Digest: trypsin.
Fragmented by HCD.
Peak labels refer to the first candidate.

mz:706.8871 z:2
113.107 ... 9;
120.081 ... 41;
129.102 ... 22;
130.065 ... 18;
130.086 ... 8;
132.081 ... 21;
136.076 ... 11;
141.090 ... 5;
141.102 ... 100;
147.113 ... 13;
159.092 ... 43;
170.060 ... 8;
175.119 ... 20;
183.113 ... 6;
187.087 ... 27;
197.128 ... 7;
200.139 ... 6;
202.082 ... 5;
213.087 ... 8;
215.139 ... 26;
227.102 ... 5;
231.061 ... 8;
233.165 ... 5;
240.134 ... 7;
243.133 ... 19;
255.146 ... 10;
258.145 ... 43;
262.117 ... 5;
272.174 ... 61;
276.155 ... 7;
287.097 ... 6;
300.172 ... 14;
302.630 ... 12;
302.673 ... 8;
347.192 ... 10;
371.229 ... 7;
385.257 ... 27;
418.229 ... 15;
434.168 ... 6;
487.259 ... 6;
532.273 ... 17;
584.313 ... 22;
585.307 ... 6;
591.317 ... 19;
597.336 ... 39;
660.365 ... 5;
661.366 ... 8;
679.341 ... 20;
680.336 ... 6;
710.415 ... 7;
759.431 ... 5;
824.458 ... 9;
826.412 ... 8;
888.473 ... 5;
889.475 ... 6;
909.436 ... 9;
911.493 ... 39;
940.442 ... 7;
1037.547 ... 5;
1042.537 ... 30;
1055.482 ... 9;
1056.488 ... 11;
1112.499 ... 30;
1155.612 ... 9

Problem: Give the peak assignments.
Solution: 175.12 (y1); 272.17 (y2); 385.26 (y3); 597.34 (y5); 710.42 (y6); 824.46 (y7); 911.49 (y8); 1042.54 (y9); 1155.61 (y10); 258.15 (b3); 371.23 (b4); 255.15 (y2-17); 240.13 (b3-18)

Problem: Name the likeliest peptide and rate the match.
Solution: SGILMSNLPDIPR [0.90]

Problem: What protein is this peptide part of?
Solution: Non lysosomal glucosylceramidase (EmuJ_000876700, A0A068YFZ6), residues 39 to 51.

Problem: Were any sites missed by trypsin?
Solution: Missed sites: 0.